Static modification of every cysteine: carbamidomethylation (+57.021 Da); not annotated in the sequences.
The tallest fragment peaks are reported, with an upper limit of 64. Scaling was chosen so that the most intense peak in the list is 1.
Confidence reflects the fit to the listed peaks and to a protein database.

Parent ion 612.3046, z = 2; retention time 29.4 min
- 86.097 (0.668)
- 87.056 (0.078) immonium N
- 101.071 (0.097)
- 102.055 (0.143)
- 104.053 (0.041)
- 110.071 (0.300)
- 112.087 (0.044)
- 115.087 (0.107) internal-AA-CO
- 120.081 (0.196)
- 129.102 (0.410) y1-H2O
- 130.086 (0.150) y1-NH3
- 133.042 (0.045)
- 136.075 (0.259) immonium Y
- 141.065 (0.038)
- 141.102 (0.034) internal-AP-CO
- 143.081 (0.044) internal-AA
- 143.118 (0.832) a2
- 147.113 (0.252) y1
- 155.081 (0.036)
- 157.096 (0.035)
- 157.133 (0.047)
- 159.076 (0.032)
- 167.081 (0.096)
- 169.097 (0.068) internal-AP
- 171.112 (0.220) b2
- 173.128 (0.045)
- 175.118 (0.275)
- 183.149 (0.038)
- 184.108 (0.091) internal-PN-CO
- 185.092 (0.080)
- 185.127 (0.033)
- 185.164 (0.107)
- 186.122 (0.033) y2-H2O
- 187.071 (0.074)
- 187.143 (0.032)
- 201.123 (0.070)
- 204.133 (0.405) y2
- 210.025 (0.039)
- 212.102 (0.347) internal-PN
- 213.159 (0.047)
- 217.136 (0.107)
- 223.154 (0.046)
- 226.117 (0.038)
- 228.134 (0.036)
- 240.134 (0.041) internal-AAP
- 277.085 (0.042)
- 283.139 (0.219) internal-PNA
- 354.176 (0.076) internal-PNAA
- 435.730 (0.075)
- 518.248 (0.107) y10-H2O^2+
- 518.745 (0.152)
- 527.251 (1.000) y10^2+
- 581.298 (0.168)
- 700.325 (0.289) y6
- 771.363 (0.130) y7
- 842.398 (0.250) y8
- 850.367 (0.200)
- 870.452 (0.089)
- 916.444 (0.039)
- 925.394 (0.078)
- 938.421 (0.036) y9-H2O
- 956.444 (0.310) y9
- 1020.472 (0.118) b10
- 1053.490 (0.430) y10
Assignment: AVPNAAPVYDGK with a sodium ion in place of a proton (+21.982 Da); the site is not settled
Conf.: 0.90
Protein: Fructose-bisphosphate aldolase (PANT1444_LOCUS15377, A0A7S0EZV7); Organism: Phaeocystis antarctica

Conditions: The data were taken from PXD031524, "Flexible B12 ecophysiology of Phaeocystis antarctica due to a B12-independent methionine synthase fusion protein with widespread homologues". Sample: Phaeocystis antarctica. Enzyme: trypsin. Instrument = Q Exactive.